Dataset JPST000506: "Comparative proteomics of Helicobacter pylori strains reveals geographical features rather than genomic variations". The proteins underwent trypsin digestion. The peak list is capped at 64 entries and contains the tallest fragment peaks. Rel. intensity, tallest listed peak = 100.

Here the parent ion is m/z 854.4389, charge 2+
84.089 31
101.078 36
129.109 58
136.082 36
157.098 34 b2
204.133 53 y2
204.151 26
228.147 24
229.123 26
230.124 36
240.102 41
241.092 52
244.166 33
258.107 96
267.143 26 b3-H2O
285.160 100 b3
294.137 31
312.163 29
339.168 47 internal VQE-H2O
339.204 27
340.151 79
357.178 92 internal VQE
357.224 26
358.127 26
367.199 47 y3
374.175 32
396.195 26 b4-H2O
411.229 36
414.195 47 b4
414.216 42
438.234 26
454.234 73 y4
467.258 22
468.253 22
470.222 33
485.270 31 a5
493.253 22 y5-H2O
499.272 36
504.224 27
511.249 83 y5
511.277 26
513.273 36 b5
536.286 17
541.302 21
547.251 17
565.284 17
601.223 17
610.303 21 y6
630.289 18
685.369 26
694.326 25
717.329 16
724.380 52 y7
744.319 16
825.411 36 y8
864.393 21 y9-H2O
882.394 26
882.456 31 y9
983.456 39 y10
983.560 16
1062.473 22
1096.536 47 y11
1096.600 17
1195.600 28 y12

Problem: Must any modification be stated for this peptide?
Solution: Negative.

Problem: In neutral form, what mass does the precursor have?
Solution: 1706.863 Da, where the mass equals 2 times (m/z − 1.00728).

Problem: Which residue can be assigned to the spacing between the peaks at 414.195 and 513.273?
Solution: The observed gap, 99.078, agrees with the residue mass of valine (V), 99.068.

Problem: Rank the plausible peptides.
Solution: GVQEVVLTGTNVGSYGK
Confidence: 99%